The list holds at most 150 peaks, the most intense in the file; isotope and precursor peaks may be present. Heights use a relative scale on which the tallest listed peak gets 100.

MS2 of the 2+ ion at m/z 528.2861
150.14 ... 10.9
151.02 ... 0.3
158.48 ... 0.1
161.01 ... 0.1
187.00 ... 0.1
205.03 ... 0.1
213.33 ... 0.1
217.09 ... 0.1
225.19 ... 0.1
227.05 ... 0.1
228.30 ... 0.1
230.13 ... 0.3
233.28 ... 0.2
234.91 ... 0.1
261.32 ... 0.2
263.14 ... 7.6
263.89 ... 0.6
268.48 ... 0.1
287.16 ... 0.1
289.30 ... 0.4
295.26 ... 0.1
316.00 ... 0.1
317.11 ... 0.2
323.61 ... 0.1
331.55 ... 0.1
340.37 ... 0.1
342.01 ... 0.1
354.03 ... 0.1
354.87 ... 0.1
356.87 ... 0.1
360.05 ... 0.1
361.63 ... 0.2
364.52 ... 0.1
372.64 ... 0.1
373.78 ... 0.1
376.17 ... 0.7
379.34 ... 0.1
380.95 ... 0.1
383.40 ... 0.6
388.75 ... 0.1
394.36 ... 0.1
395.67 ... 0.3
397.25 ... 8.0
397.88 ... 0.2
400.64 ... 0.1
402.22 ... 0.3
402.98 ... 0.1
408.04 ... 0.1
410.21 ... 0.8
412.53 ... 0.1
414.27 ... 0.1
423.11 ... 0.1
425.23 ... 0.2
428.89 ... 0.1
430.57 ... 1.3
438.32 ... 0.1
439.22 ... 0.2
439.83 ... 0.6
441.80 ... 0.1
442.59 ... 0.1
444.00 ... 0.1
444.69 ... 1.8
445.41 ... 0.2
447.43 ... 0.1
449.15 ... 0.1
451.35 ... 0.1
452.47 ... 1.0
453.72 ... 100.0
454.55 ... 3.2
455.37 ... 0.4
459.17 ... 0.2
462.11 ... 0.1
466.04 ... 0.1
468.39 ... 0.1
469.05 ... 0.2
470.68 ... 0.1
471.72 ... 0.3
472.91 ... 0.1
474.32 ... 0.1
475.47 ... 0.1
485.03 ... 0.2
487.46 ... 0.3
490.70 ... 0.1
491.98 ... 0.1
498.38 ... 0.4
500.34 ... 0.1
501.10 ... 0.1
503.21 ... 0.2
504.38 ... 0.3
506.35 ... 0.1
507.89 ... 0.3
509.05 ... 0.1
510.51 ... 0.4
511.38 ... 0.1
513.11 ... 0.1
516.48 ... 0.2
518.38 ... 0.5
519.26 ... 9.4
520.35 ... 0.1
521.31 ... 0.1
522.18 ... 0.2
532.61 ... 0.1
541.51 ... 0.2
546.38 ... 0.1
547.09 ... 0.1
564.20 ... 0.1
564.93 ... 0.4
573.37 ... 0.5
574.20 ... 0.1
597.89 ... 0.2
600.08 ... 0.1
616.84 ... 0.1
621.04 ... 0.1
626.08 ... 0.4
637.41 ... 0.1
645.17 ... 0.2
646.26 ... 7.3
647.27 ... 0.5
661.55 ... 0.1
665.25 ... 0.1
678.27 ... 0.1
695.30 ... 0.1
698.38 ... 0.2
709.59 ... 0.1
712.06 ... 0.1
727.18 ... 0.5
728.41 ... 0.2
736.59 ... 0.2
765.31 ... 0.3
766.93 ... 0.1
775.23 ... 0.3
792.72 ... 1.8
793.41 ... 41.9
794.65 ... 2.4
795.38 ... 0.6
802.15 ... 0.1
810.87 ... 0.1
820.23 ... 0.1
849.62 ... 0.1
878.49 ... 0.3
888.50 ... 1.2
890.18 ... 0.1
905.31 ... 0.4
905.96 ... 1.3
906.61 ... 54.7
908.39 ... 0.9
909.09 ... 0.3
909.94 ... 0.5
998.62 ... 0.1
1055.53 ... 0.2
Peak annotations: 150.14 -> y_1 +M, 263.14 -> y_2 +L, 646.26 -> b_4, 793.41 -> b_5 +F, 906.61 -> b_6 +L, 519.26 -> parent-H2O^2+, 647.27 -> b_4 iso1
Putative peptide: [+229.1629]-SLTDFLM
Chance of being right: 0.99
Other candidates: nothing close
Mods: a TMT 6/10/11-plex tag on the N-terminus
Mass error: +0.4 ppm
Share of listed intensity explained: 47%
Bond coverage: 3 of 6
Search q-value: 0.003
Termini: one end was not made by the enzyme
Residues the ladder does not order: S1-D4

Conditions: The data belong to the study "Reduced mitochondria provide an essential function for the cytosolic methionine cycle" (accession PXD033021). Origin (species): Paratrimastix pyriformis. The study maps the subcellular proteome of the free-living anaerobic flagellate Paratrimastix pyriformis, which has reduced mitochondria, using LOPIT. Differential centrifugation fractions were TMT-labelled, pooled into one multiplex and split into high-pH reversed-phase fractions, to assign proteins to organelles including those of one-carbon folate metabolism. The sample: material: cells; tmt channels: differential centrifugation subcellular fractions (LOPIT). Proteins were cut into peptides with trypsin. The fragmentation method was CID, and the measurements were made on Orbitrap Fusion. Fragment masses are of low resolution, good to about 0.5 m/z.